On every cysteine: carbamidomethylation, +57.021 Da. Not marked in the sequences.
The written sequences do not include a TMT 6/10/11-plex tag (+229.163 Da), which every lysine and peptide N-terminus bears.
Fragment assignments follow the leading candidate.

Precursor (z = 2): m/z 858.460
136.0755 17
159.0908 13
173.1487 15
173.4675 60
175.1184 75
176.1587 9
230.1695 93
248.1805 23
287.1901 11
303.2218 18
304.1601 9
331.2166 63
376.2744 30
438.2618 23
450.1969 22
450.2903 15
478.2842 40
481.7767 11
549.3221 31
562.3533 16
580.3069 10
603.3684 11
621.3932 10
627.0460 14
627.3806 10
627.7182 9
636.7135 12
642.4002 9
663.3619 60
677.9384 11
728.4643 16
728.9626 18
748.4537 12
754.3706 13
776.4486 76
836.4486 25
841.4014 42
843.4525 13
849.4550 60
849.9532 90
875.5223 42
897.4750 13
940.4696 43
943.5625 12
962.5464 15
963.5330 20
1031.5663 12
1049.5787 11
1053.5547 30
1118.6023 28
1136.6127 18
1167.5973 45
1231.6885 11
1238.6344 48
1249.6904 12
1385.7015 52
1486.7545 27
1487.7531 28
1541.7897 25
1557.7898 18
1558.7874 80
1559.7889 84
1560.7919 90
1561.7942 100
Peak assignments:
175.1184 → y1 +R
304.1601 → y2 +E
580.3069 → y4 +LY
754.3706 → y6 +SS
841.4014 → y7 +S
940.4696 → y8 +V
1053.5547 → y9 +L
1167.5973 → y10 +N
1238.6344 → y11 +A
1385.7015 → y12 +F
331.2166 → b1 +T
478.2842 → b2 +F
549.3221 → b3 +A
663.3619 → b4 +N
776.4486 → b5 +L
875.5223 → b6 +V
962.5464 → b7 +S
1049.5787 → b8 +S
1136.6127 → b9 +S
1249.6904 → b10 +L
1541.7897 → b12 +YE
450.1969 → y3-NH3
1031.5663 → b8-H2O
1118.6023 → b9-H2O
1231.6885 → b10-H2O
303.2218 → a1
450.2903 → a2
748.4537 → a5
849.4550 → precursor-H2O 2+
849.9532 → precursor-NH3 2+
136.0755 → immonium Y
230.1695 → whole tag
Peptide call: TFANLVSSSLYER, 99%
Modifications: only the fixed ones
Elemental formula: C74[13C]4H123N18[15N]O24
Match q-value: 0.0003
Species: Chaetomium thermophilum
Order taken from the database: none

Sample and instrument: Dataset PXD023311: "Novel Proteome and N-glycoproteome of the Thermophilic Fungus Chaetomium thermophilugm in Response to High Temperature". Taxonomy: Thermochaetoides thermophila. Recorded for this sample: strain: CGMCC 3.17990; material: mycelium; medium: CCM medium; time: 3 days growth; temperature: 30, 50 and 55 °C mixed in one TMT set; fraction: 4. Protease used: trypsin. Acquired on Q Exactive Plus with HCD.